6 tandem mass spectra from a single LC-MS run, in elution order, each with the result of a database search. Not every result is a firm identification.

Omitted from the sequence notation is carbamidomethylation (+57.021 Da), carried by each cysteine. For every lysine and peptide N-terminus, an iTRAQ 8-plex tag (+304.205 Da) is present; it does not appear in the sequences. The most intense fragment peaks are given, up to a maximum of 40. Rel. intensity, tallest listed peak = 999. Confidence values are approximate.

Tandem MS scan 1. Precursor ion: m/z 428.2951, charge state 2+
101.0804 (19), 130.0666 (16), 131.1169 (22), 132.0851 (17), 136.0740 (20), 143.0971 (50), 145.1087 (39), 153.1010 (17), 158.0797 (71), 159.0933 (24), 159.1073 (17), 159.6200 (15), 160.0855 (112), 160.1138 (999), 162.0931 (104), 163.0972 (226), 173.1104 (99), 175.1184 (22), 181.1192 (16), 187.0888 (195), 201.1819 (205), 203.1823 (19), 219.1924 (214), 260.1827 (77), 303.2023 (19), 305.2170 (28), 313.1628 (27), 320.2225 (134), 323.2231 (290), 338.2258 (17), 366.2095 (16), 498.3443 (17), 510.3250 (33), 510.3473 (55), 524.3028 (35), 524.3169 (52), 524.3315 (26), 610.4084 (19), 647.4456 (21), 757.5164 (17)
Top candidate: not identified

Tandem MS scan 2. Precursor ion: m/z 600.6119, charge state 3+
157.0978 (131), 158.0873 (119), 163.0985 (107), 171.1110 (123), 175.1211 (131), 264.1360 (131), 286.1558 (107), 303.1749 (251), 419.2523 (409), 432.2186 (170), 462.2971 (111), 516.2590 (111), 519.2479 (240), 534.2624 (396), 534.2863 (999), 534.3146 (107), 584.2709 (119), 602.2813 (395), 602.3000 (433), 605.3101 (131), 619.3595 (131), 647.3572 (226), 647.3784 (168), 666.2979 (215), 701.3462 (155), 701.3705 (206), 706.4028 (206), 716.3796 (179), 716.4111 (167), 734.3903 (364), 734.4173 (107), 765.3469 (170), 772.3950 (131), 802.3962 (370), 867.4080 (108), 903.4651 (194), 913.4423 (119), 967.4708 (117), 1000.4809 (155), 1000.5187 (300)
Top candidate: none found

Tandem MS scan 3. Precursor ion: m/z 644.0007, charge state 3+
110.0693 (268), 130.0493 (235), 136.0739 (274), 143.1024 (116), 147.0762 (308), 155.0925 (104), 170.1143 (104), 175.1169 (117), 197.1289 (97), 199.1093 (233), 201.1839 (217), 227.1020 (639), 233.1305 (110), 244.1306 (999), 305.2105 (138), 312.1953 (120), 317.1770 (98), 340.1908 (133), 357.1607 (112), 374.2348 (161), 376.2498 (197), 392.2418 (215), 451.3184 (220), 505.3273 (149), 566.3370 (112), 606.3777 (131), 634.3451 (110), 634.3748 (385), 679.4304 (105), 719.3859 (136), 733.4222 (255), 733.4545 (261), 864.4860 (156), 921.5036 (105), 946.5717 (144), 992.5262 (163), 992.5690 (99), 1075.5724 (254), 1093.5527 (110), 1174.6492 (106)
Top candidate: no reliable match

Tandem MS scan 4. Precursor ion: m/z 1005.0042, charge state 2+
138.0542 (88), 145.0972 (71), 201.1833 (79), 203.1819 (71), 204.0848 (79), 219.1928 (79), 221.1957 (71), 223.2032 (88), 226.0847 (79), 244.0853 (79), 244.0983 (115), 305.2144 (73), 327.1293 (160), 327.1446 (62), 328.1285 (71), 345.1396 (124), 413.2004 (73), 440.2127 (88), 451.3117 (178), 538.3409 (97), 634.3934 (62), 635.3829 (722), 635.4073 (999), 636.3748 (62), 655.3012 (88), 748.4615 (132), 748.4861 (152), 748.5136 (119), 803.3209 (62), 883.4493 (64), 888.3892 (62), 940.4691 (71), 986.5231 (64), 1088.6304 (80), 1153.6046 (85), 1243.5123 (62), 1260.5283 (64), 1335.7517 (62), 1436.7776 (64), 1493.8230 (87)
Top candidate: no confident match

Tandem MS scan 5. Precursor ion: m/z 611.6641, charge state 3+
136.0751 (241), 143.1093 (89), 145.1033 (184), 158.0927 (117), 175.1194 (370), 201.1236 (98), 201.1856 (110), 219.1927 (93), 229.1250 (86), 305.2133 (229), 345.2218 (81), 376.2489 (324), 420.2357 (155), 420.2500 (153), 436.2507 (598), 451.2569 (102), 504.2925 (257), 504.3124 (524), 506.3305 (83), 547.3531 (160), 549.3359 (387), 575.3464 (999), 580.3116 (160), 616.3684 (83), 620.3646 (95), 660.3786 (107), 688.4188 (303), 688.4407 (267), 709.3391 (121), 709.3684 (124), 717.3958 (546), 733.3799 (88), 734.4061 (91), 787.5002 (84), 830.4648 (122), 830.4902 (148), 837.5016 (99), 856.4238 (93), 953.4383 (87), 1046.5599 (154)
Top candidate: AGAAEPSGTGRSASPGR, 70%; else something unlisted, 30%
Annotation:
y1-NH3	158.0927
y1	175.1194
cleaved tag	305.2133
b1	376.2489
b3	504.3124
a4	547.3531
b4	575.3464
b13^2+	709.3684
b9	1046.5599

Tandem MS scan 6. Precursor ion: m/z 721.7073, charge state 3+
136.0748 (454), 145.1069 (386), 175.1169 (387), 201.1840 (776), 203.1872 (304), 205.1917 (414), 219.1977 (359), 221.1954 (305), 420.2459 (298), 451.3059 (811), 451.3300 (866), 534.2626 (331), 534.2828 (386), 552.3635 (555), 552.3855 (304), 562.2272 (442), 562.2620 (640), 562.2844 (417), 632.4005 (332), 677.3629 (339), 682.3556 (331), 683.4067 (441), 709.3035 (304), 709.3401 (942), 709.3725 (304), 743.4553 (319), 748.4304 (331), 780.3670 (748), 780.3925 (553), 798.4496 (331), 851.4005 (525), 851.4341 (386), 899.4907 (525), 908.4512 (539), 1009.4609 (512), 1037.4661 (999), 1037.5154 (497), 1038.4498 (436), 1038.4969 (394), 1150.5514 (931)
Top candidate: no confident match

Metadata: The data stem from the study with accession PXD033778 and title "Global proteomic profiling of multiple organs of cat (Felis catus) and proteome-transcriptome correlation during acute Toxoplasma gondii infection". The sample analysed here came from Felis catus. Experimental condition: time: 7 days post-infection. Peptides were produced with trypsin as the protease. Instrument for these spectra: TripleTOF 5600.